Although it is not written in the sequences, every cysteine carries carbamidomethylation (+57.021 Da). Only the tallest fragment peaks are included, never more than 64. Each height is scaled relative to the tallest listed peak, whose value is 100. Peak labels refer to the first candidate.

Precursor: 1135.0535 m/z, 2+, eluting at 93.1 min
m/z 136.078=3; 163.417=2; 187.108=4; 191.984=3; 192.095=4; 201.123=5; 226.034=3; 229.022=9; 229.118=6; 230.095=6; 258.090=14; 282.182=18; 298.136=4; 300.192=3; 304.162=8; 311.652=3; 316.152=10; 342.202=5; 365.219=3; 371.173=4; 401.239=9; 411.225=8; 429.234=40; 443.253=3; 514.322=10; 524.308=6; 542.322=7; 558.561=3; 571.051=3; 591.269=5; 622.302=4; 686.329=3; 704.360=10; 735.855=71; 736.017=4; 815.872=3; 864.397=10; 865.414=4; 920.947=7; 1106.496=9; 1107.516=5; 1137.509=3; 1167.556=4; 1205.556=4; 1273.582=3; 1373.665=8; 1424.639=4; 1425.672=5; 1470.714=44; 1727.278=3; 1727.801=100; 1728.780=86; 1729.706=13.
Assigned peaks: y2 +ER (304.162), y5 +ATD (591.269), y6 +L (704.360), y10 (1106.496), y11 +V (1205.556), y13 +PA (1373.665), y14 +P (1470.714), y14²⁺ (735.855), y15²⁺ +C (815.872), y16 +P (1727.801), y16²⁺ (864.397), y17²⁺ +I (920.947), b2 +LS (201.123), b3 +V (300.192), b4 +E (429.234), b5 +I (542.322), b3-H2O (282.182), b4-H2O (411.225), b5-H2O (524.308), a4 (401.239), a5 (514.322), int. SV (187.108), int. VE (229.118), int. PC-CO (230.095), int. PC (258.090), int. SVE (316.152), int. VEI (342.202), int. PPAV (365.219), int. IPC (371.173), int. PCPPAV (622.302)
Rank 1: LSVEIPCPPAVSEADLATDER, probability 99%
Modifications: only the fixed ones
Chemical formula: C96H157N25O36S
Monoisotopic mass: 2268.0944 Da
Precursor mass error: -0.9 ppm
Protein match: Microtubule-associated protein 2 (MAP2, P11137)
Precursor neutral mass: 2268.092 Da

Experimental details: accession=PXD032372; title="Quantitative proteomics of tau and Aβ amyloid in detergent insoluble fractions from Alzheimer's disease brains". Origin (species): Homo sapiens. Experimental condition: material: frontal cortex; clinical group: Alzheimer's disease. Enzyme: trypsin. For these measurements the instrument was Orbitrap Eclipse and fragmentation was done by HCD.